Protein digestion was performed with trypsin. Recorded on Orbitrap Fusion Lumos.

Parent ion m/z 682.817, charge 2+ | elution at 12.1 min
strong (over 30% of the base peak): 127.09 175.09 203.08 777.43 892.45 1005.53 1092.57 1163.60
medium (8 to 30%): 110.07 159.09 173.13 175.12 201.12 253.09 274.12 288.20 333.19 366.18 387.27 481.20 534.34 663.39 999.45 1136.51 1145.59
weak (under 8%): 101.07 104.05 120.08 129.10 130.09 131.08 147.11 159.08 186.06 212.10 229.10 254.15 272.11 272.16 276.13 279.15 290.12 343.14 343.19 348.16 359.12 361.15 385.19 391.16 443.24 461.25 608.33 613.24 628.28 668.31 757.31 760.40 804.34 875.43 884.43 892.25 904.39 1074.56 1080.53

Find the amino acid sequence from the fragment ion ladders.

Given a precursor m/z of 682.817 and a charge of 2+, the neutral mass equals 1363.619 Da.

y series, C-terminal end first, starting from the mass of water plus a proton (19.018):
y1 147.11: +128.09 = K
y2 333.19: +186.08 = W
y3 461.25: +128.06 = Q
y4 608.33: +147.08 = F
y6 884.43: +276.10 = a mass that would fit E + F
y7 999.45: +115.02 = D
y8 1136.51: +137.06 = H
Spacing between the final y ion and MH+: 228.12 = a mass that would fit D + L/I, or E + V

The b series is read from the N-terminus and starts from a proton (1.007):
b(n) 366.18: +365.17 = an unassigned stretch
b(n) 481.20: +115.02 = D
b(n) 628.28: +147.08 = F
b(n) 757.31: +129.03 = E
b(n) 904.39: +147.08 = F
Delta mass, final b ion to full peptide (MH+ minus water): 442.23 = an unassigned stretch

Reading, N- to C-terminus: [228.12]HDFEFQWK (unresolved stretches are given as masses).

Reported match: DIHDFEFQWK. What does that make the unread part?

Gap 228.12 -> DI (228.111)
Peptide mass: 1363.620 Da (calculated).

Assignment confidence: confident, 99%
Ion assignments:
147.11: y1
333.19: y2
461.25: y3
608.33: y4
884.43: y6
999.45: y7
1136.51: y8
366.18: b3
481.20: b4
628.28: b5
757.31: b6
904.39: b7
129.10: y1-H2O
130.09: y1-NH3
443.24: y3-H2O
348.16: b3-H2O
201.12: a2
101.07: Q immonium
110.07: H immonium
120.08: F immonium
159.09: W immonium
Likely also present: AMASLDNEFVLR (2+, m/z 683.35): y1 175.12, b2 203.08, b3 274.12, y2 288.20, b4 361.15, y3 387.27, y4 534.34, y5 663.39, y6 777.43, y7 892.45, y8 1005.53, y9 1092.57, y10 1163.60